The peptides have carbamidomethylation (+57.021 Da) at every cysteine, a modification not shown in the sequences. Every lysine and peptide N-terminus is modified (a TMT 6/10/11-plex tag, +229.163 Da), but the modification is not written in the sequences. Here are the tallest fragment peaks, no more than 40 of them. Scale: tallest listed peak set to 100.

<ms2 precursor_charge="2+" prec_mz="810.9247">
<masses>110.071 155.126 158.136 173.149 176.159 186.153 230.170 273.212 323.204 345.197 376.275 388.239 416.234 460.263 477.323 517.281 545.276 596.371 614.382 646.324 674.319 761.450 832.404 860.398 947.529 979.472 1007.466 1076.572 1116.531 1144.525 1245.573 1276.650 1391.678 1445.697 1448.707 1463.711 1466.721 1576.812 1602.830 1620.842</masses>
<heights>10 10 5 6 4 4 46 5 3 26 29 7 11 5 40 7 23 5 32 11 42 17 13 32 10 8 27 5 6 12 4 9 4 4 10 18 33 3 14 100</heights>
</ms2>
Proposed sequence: DAEEWFHTK
Match confidence: secure
Error: -0.1 ppm
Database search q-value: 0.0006
Protein match: Keratin, type I cytoskeletal 13 (KRT13, P13646)
Organism: Homo sapiens
Neutral mass: 1619.835 Da
Peak annotations:
ion	m/z
imm. H	110.071
whole tag	230.170
b1+	345.197
y1+	376.275
a2+	388.239
b2+	416.234
y2+	477.323
a3+	517.281
b3+	545.276
y3-H2O+	596.371
y3+	614.382
a4+	646.324
b4+	674.319
y4+	761.450
a5+	832.404
b5+	860.398
y5+	947.529
a6+	979.472
b6+	1007.466
y6+	1076.572
a7+	1116.531
b7+	1144.525
b8+	1245.573
y8+	1276.650
precursor+	1620.842

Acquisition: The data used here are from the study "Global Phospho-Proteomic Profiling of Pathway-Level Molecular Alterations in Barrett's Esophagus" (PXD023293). Source organism: Homo sapiens. The sample: material: esophageal biopsy; multiplexed: Barrett's esophagus, paired adjacent normal and non-Barrett's control biopsies. Digestion: trypsin. Which instrument? Q Exactive HF-X. These are deconvoluted peaks, so an ion of higher charge, the precursor included, can appear at its 1+ m/z.